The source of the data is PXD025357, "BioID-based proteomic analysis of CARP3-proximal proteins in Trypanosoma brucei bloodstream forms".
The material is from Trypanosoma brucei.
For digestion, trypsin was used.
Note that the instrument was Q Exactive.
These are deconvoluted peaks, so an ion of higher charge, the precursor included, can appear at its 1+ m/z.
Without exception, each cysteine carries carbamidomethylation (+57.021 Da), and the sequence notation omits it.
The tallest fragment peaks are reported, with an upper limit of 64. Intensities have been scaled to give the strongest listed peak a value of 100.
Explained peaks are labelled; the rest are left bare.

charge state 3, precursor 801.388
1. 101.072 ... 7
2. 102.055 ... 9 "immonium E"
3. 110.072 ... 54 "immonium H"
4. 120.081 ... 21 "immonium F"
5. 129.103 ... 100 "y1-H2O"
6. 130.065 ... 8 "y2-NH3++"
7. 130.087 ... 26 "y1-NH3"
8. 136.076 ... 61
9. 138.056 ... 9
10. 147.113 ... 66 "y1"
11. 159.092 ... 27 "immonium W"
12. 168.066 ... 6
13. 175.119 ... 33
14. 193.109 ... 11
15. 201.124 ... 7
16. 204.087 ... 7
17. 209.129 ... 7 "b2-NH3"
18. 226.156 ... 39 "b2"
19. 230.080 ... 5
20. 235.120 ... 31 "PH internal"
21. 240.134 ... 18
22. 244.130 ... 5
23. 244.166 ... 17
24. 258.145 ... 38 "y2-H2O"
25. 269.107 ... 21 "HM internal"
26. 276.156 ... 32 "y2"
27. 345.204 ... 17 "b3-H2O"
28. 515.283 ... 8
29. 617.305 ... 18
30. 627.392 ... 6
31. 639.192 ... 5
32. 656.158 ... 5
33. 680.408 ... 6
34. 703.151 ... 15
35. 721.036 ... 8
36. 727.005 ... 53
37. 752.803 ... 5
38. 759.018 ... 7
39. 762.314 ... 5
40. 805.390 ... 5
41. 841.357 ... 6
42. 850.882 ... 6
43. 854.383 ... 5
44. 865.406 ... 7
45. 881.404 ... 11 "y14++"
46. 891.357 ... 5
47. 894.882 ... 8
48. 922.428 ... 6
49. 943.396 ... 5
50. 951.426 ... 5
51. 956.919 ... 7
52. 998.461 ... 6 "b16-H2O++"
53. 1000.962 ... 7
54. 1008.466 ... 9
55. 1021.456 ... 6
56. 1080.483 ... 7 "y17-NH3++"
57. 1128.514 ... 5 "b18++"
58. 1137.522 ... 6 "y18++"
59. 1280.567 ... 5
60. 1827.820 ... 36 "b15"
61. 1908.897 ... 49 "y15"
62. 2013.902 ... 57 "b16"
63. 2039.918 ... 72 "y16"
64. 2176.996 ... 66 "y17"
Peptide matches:
1) KPHMFTAENEEEREVWIEK - 99%
PTMs: none
Elemental formula: C106H160N28O34S
Monoisotopic mass: 2401.1372 Da
Bond coverage: 9 of 18
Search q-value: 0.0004
Organism: Trypanosoma brucei